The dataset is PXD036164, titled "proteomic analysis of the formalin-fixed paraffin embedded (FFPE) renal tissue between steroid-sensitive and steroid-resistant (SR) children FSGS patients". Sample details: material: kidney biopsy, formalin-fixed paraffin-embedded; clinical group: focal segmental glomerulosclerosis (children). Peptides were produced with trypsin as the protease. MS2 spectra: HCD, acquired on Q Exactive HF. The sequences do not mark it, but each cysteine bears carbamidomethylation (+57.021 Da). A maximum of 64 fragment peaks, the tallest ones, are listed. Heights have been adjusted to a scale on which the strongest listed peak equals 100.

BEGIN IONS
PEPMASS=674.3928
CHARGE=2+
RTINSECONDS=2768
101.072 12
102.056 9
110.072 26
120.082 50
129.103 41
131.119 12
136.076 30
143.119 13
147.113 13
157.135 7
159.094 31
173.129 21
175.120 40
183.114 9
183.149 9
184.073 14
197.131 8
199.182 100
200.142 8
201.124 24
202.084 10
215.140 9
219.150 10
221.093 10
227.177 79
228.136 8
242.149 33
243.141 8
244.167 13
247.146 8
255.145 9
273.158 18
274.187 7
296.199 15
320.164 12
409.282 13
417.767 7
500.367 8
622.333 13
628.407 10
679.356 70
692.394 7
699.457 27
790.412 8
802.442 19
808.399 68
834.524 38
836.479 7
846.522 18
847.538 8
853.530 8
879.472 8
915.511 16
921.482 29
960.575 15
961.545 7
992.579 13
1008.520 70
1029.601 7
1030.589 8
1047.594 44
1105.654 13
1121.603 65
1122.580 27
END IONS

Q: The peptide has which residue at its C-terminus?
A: That is arginine (R).

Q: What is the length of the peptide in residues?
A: Residues: 12.

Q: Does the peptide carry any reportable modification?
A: No, none.

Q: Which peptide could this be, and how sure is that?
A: LILSLEGGYNLR
Match confidence: confident, 99%
Not ruled out: none in contention

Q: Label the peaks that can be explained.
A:
102.056 → imm(E)
136.076 → imm(Y)
173.129 → internal LS-CO
175.120 → y(1)
183.114 → internal LS-H2O
199.182 → a(2)
200.142 → internal NL-CO
201.124 → internal LS
221.093 → internal GY
227.177 → b(2)
228.136 → internal NL
409.282 → b(4)-H2O
622.333 → y(5)
679.356 → y(6)
808.399 → y(7)
921.482 → y(8)
1008.520 → y(9)
1121.603 → y(10)

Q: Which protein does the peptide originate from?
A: Protein deacetylase HDAC6 (HDAC6, Q9UBN7), residues 378 to 389.

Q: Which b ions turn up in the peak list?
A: b2.

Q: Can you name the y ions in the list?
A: y1, y5, y6, y7, y8, y9 and y10.